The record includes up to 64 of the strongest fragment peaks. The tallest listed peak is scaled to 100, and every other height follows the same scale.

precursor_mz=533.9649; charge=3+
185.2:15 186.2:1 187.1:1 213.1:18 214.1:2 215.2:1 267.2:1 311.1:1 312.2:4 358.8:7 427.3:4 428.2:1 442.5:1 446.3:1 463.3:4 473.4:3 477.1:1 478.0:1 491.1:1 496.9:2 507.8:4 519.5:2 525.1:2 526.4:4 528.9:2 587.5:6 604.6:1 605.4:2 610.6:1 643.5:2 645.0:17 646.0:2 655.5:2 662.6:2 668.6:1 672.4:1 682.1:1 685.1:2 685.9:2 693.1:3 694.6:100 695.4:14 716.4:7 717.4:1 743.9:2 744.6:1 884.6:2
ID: LVVDVETKPSM[Oxidation]LPR [0.99]
Chemical formula: C70H122N18O22S
Calculated monoisotopic mass: 1598.8702 Da
Mass error: +1.7 ppm
Explained intensity: 73%
Cleavages seen: 6 of 13
Protein's organism: Cutibacterium granulosum
Fragment ions:
  716.4 y(6)
  473.4 y(8)^2+
  587.5 y(10)^2+
  645.0 y(11)^2+
  694.6 y(12)^2+
  463.3 y(12)^3+
  213.1 b(2)
  312.2 b(3)
  427.3 b(4)
  526.4 b(5)
  884.6 b(8)
  528.9 y(9)-18^2+
  185.2 a(2)
  428.2 b(4) 13C
  717.4 y(6) 13C

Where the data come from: Sample: Cutibacterium granulosum DSM 20700. Protease used: trypsin. Instrument: Orbitrap Fusion Lumos (fragmentation by CID). MS2 resolution: low (0.5 m/z tolerance).